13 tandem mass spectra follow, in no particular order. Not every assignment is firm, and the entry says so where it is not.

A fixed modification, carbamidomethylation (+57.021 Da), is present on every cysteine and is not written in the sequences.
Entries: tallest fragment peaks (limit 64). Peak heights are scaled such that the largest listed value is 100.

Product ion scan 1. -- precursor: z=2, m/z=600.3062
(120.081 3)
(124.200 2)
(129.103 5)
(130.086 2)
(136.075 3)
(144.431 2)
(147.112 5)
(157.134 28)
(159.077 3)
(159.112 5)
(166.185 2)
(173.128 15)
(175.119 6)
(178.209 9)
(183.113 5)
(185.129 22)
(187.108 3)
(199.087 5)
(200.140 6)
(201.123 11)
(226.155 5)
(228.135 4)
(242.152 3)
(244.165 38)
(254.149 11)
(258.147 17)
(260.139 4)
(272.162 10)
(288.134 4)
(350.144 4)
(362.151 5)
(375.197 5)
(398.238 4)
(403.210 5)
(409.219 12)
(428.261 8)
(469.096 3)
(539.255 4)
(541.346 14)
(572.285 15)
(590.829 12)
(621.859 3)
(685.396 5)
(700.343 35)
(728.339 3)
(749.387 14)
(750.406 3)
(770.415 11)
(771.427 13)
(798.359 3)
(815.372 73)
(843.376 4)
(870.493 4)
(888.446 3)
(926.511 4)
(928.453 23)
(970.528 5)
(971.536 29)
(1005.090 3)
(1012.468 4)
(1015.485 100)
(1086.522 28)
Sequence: LASLDQYAYR
Probability: 99%
Calculated mass: 1198.5982 Da; Precursor mass error: -0.3 ppm; Explained intensity: 63%; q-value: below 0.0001; Protein match: T-complex protein 1 subunit epsilon (LOC113504153, A0A7E5WP28); Residues: 441-450
Peaks accounted for:
175.12,y1
409.22,y3
572.29,y4
700.34,y5
815.37,y6
928.45,y7
1015.49,y8
1086.52,y9
185.13,b2
272.16,b3
254.15,b3-H2O
157.13,a2
244.17,a3
159.08,internal AS
173.13,internal SL-CO
183.11,internal SL-H2O
201.12,internal SL
136.08,Y immonium

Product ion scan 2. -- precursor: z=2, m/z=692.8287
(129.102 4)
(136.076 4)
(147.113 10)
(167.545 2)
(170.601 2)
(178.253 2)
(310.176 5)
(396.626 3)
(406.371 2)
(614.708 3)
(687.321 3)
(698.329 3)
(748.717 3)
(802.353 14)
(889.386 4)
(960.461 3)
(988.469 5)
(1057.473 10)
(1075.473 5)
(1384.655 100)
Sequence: RFNGPDDSVSYK
Probability: 90%
Calculated mass: 1383.6419 Da; Precursor mass error: +0.7 ppm; Explained intensity: 86%; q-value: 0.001; Protein match: Exosome complex component MTR3-like isoform X1 (LOC113494215, A0A7E5VIX2); Residues: 7-18
Peaks accounted for:
147.11,y1
310.18,y2
698.33,y6
687.32,b6
802.35,b7
889.39,b8
1075.47,b10
129.10,y1-H2O
1057.47,b10-H2O
1384.66,precursor
136.08,Y immonium

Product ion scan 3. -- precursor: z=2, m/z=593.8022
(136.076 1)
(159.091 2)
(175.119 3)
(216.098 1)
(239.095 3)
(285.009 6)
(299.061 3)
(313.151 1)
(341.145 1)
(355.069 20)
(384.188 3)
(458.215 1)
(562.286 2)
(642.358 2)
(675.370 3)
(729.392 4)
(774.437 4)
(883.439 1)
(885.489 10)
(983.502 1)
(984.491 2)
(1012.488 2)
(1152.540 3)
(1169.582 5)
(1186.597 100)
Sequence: WDRSPLQER
Probability: 90%
Calculated mass: 1185.5891 Da; Precursor mass error: +0.7 ppm; Explained intensity: 70%; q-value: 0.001; Protein match: Multifunctional fusion protein (LOC113493698, A0A7E5VGP8); Residues: 117-125
Peaks accounted for:
175.12,y1
642.36,y5
729.39,y6
885.49,y7
458.22,b3
883.44,b7
1012.49,b8
983.50,y8-NH3
984.49,a8
1186.60,precursor
159.09,W immonium

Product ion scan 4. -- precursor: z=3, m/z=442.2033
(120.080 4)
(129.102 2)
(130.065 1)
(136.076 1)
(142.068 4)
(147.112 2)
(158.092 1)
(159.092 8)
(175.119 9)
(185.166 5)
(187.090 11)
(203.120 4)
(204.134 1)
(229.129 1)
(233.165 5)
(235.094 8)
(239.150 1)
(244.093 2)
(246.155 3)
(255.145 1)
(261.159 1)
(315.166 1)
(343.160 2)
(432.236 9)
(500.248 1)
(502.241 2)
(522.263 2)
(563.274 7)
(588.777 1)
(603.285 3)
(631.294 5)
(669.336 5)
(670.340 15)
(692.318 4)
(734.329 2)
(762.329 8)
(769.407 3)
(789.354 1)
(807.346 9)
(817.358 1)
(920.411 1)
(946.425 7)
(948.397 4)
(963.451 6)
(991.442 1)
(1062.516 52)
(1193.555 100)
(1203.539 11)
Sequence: MMVRDEMWAR
Probability: 99%
Calculated mass: 1323.5886 Da; Precursor mass error: -0.4 ppm; Explained intensity: 70%; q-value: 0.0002
Peaks accounted for:
175.12,y1
246.16,y2
432.24,y3
563.27,y4
692.32,y5
807.35,y6
963.45,y7
1062.52,y8
1193.56,y9
762.33,b6
158.09,y1-NH3
229.13,y2-NH3
946.43,y7-NH3
500.25,b4-H2O
235.09,a2
734.33,a6
502.24,internal MVRD
159.09,W immonium

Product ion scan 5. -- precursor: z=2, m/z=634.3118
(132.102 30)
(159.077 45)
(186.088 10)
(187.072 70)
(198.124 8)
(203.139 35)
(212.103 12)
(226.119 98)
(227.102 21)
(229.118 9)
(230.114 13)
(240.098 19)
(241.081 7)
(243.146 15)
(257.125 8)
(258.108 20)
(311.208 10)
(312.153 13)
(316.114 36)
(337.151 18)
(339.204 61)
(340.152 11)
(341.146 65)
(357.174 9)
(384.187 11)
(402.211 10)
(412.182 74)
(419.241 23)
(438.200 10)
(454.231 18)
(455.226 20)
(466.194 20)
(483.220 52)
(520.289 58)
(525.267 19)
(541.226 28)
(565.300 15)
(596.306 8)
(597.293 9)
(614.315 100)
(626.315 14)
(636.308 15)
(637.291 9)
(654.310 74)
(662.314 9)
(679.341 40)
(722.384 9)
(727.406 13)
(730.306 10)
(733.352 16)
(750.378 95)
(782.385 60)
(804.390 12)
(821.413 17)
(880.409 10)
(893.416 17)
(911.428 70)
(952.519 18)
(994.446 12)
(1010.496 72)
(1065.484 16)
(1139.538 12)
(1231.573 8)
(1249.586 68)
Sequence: DAEPQLPENAAL
Probability: 99%
Calculated mass: 1266.6092 Da; Precursor mass error: -0.1 ppm; Explained intensity: 48%; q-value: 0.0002; Protein match: Tubulin-specific chaperone A (LOC113493776, A0A7E5VGZ7); Residues: 103-114
Peaks accounted for:
132.10,y1
203.14,y2
614.32,y6
727.41,y7
952.52,y9
187.07,b2
316.11,b3
541.23,b5
654.31,b6
880.41,b8
994.45,b9
1065.48,b10
596.31,y6-H2O
597.29,y6-NH3
733.35,b7-H2O
159.08,a2
626.32,a6
257.13,internal NAA
339.20,internal PQL
341.15,internal PEN
412.18,internal PENA
454.23,internal LPEN
483.22,internal PENAA
565.30,internal PQLPE
679.34,internal PQLPEN

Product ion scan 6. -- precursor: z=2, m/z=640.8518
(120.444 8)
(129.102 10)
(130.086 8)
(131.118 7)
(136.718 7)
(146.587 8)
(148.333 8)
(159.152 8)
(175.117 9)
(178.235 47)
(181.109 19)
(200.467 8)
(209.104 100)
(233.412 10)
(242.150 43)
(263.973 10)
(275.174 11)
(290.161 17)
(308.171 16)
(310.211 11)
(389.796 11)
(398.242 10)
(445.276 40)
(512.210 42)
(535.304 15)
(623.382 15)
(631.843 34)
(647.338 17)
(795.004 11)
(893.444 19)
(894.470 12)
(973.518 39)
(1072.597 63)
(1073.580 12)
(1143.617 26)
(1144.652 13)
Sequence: HAVQVVSDGLQK
Probability: 99%
Calculated mass: 1279.6884 Da; Precursor mass error: +0.5 ppm; Explained intensity: 66%; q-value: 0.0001; Protein match: M-AAA protease-interacting protein 1, mitochondrial (LOC113499158, A0A7E5W452); Residues: 101-112
Peaks accounted for:
275.17,y2
445.28,y4
647.34,y6
973.52,y9
1072.60,y10
1143.62,y11
209.10,b2
308.17,b3
535.30,b5
893.44,b9
129.10,y1-H2O
130.09,y1-NH3
290.16,b3-H2O
181.11,a2
631.84,precursor-H2O++
242.15,internal LQ
398.24,internal AVQV

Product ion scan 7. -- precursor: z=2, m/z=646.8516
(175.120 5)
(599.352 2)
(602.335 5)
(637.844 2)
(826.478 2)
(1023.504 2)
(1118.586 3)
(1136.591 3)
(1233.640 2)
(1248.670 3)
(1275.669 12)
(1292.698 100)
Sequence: RLTEVINYER
Probability: 90%
Calculated mass: 1291.6884 Da; Precursor mass error: +0.2 ppm; Explained intensity: 85%; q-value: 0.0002
Peaks accounted for:
175.12,y1
1023.50,y8
1136.59,y9
599.35,b5
826.48,b7
1118.59,b9
637.84,precursor-H2O++
1292.70,precursor

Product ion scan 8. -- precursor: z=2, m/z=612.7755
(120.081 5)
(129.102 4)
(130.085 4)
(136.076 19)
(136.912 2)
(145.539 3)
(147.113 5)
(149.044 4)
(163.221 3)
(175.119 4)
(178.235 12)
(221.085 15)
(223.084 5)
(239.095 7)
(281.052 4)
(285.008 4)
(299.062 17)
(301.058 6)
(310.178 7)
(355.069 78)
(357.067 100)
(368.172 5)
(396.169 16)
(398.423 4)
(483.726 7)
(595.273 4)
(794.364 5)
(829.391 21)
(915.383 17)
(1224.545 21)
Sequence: (pyro)-QFHSGNFNYK
Probability: 90%
Calculated mass: 1223.5360 Da; Precursor mass error: +0.4 ppm; Explained intensity: 32%; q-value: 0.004; Protein match: DNA replication licensing factor MCM5 (LOC113498723, A0A7E5W215); Residues: 41-50
Peaks accounted for:
147.11,y1
310.18,y2
829.39,y7
483.73,y8++
396.17,b3
915.38,b8
129.10,y1-H2O
130.09,y1-NH3
368.17,a3
1224.55,precursor
120.08,F immonium
136.08,Y immonium

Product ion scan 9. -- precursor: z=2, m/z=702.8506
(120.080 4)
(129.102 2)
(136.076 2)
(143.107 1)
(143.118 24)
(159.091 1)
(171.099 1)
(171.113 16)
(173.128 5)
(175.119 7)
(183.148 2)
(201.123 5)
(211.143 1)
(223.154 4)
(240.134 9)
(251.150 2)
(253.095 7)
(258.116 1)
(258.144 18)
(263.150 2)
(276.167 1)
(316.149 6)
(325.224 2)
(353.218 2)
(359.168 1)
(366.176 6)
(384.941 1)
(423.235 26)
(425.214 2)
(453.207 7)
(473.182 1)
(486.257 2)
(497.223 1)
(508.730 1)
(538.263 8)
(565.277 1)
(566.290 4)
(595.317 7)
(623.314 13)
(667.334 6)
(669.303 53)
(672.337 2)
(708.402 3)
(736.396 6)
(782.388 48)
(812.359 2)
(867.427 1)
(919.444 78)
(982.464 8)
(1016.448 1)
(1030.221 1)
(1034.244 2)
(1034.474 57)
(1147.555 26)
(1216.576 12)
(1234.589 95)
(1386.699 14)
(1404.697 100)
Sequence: AVSLDHIMDFTR
Probability: 99%
Calculated mass: 1403.6867 Da; Precursor mass error: -0.1 ppm; Explained intensity: 94%; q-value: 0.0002
Peaks accounted for:
175.12,y1
276.17,y2
423.24,y3
538.26,y4
669.30,y5
782.39,y6
919.44,y7
1034.47,y8
1147.56,y9
1234.59,y10
667.33,y11++
171.11,b2
258.14,b3
486.26,b5
623.31,b6
736.40,b7
982.46,b9
565.28,b10++
508.73,y8-H2O++
1216.58,y10-H2O
240.13,b3-H2O
353.22,b4-H2O
425.21,b8-H2O++
143.12,a2
595.32,a6
708.40,a7
1404.70,precursor
173.13,internal SL-CO
201.12,internal SL
223.15,internal HI-CO
251.15,internal HI
253.10,internal DH
316.15,internal SLD
366.18,internal LDH
453.21,internal SLDH
120.08,F immonium

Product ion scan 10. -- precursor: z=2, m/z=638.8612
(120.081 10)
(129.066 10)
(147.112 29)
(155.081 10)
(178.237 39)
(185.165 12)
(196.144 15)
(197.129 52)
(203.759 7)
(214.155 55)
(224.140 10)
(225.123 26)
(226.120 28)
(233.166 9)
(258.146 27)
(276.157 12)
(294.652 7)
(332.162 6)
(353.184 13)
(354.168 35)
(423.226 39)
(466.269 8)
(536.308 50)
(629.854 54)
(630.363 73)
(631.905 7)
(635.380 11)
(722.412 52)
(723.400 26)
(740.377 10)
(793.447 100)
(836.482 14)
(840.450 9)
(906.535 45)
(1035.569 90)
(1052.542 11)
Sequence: QIELASVLFEK
Probability: 60%
Also possible: QIEIASVLFEK 40%
I/L variants: identical fragment masses.
Peaks accounted for for the first candidate:
147.11,y1
276.16,y2
423.23,y3
536.31,y4
635.38,y5
722.41,y6
793.45,y7
906.54,y8
1035.57,y9
258.15,y2-H2O
224.14,b2-H2O
225.12,b2-NH3
353.18,b3-H2O
354.17,b3-NH3
466.27,b4-H2O
723.40,b7-H2O
214.16,a2
629.85,precursor-H2O++
120.08,F immonium

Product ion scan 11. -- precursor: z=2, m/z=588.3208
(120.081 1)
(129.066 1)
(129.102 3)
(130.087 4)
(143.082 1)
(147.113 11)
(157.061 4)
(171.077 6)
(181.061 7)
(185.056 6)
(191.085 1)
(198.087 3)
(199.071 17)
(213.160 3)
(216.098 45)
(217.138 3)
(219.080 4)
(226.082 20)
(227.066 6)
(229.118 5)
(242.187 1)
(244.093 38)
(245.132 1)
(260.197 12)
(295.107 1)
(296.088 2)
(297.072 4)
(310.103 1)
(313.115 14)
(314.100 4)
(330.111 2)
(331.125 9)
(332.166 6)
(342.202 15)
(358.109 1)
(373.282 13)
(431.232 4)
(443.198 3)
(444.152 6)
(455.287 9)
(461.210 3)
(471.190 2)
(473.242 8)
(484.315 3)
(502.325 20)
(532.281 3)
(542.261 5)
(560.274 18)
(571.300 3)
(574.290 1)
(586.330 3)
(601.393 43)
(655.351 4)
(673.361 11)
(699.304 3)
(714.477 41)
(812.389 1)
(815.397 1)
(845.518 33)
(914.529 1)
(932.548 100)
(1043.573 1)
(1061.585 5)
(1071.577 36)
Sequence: NESMIVEIIK
Probability: 99%
Calculated mass: 1174.6268 Da; Precursor mass error: +0.2 ppm; Explained intensity: 77%; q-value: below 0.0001; Protein match: 5'-3' exoribonuclease 1 (LOC113502334, A0A7E5WHN5); Residues: 690-699
Peaks accounted for:
147.11,y1
260.20,y2
373.28,y3
502.33,y4
601.39,y5
714.48,y6
845.52,y7
932.55,y8
1061.59,y9
244.09,b2
331.13,b3
129.10,y1-H2O
130.09,y1-NH3
242.19,y2-H2O
484.32,y4-H2O
1043.57,y9-H2O
226.08,b2-H2O
227.07,b2-NH3
313.12,b3-H2O
314.10,b3-NH3
444.15,b4-H2O
216.10,a2
191.09,internal SM-CO
213.16,internal IV
217.14,internal MI-CO
219.08,internal SM
229.12,internal VE
245.13,internal MI
332.17,internal SMI
342.20,internal IVE
431.23,internal SMIV
455.29,internal IVEI
461.21,internal ESMI
473.24,internal MIVE

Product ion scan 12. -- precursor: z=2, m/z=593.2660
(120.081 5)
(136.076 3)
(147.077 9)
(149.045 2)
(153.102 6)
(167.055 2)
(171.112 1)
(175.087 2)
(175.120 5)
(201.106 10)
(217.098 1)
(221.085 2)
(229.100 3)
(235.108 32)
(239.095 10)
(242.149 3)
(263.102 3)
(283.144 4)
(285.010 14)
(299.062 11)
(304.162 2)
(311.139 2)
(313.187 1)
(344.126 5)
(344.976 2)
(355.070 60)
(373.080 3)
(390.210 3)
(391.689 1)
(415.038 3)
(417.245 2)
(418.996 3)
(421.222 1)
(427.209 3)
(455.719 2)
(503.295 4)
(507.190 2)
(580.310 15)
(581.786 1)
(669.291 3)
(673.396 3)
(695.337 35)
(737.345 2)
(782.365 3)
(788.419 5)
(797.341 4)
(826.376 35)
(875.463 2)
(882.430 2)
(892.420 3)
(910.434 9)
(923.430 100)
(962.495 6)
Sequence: DFPMDYLER
Probability: 99%
Calculated mass: 1184.5172 Da; Precursor mass error: +0.2 ppm; Explained intensity: 56%; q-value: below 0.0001; Protein match: phenylalanine--tRNA ligase (LOC113496381, A0A7E5VSX5); Residues: 281-289
Peaks accounted for:
175.12,y1
304.16,y2
417.25,y3
580.31,y4
695.34,y5
826.38,y6
923.43,y7
263.10,b2
235.11,a2
201.11,internal PM-CO
229.10,internal PM
344.13,internal PMD
507.19,internal PMDY
120.08,F immonium
136.08,Y immonium

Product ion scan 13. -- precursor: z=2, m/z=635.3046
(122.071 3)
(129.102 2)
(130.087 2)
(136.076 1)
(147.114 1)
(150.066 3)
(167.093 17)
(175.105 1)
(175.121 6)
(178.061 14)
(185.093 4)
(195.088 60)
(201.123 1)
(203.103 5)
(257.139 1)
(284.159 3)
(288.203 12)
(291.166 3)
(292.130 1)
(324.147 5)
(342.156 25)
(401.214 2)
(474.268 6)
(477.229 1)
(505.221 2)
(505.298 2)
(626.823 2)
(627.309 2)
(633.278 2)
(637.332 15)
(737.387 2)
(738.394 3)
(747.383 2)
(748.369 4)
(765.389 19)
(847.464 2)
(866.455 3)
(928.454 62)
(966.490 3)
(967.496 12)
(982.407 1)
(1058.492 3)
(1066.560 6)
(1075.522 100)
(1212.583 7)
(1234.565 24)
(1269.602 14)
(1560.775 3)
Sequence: GHFYQYGEIR
Probability: 99%
Calculated mass: 1268.5938 Da; Precursor mass error: +0.7 ppm; Explained intensity: 77%; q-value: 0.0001
Peaks accounted for:
175.12,y1
288.20,y2
474.27,y4
637.33,y5
765.39,y6
928.45,y7
1075.52,y8
1212.58,y9
195.09,b2
342.16,b3
505.22,b4
633.28,b5
982.41,b8
747.38,y6-H2O
748.37,y6-NH3
1058.49,y8-NH3
324.15,b3-H2O
167.09,a2
477.23,a4
1269.60,precursor
292.13,internal YQ
136.08,Y immonium

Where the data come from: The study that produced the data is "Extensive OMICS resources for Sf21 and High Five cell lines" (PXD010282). The study covers Spodoptera frugiperda and Trichoplusia ni. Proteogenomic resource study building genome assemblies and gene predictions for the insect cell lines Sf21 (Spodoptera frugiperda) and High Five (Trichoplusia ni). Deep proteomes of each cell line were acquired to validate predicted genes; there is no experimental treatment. Digest: trypsin. Charge deconvolution was applied to those fragments whose charge was readable.